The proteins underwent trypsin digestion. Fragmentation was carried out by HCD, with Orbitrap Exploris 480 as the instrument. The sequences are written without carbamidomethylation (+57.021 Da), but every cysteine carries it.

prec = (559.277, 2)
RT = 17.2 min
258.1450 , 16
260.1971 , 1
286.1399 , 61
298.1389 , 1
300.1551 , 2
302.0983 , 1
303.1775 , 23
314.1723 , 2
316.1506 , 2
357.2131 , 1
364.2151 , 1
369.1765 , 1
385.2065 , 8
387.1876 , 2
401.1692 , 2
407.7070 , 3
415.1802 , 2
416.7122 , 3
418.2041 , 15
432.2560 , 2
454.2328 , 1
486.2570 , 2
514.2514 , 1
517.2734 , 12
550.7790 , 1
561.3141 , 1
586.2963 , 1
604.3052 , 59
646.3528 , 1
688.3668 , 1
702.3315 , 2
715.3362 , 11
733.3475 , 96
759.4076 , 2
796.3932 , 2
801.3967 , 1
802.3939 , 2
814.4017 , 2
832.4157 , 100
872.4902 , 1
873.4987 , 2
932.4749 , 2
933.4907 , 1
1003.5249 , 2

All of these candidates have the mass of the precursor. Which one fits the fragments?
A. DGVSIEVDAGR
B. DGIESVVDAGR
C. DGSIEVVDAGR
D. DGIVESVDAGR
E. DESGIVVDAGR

(D)

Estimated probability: 0.99
Identified fragments:
- y8, 832.4157
- y7, 733.3475
- b3, 286.1399
- y6, 604.3052
- y3, 303.1775
- a3, 258.1450
- y4, 418.2041
- y5, 517.2734
- y7-H2O, 715.3362
- b4, 385.2065
- y8++, 416.7122
- y8-H2O++, 407.7070
- a5, 486.2570
- y8-H2O, 814.4017
- int. VES, 316.1506
- b5, 514.2514
- a4, 357.2131
- y6-H2O, 586.2963
- int. VES-H2O, 298.1389
Probably co-isolated: DKACQVVLAQQAVSR, charge 3, m/z 558.30; its peaks: y4 432.2560, y7 759.4076, b7 801.3967, y8 872.4902